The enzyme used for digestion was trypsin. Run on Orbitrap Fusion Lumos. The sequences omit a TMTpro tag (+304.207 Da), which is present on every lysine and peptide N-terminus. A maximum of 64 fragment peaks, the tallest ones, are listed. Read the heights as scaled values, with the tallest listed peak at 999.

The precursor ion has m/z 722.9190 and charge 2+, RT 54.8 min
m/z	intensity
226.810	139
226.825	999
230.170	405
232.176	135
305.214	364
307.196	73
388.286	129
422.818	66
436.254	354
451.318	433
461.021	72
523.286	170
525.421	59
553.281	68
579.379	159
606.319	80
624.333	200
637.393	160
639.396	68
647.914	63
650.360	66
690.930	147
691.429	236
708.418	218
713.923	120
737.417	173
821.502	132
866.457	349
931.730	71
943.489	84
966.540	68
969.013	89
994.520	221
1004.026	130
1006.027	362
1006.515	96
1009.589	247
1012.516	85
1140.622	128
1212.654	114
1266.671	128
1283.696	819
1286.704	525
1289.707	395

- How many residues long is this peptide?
  Its length is 7 residues.

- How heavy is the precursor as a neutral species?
  Take the m/z, subtract 1.00728, multiply what remains by 2, and you get 1443.823 Da.

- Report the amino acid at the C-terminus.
  K, lysine.

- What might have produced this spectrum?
  MSTLEQK
How sure: firm, 99%
Also possible: -

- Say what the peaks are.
  305.214	tag ion
436.254	b1
451.318	y1
523.286	b2
579.379	y2
606.319	b3-H2O
624.333	b3
708.418	y3
713.923	precursor-H2O(2+)
737.417	b4
821.502	y4
866.457	b5
994.520	b6
1009.589	y6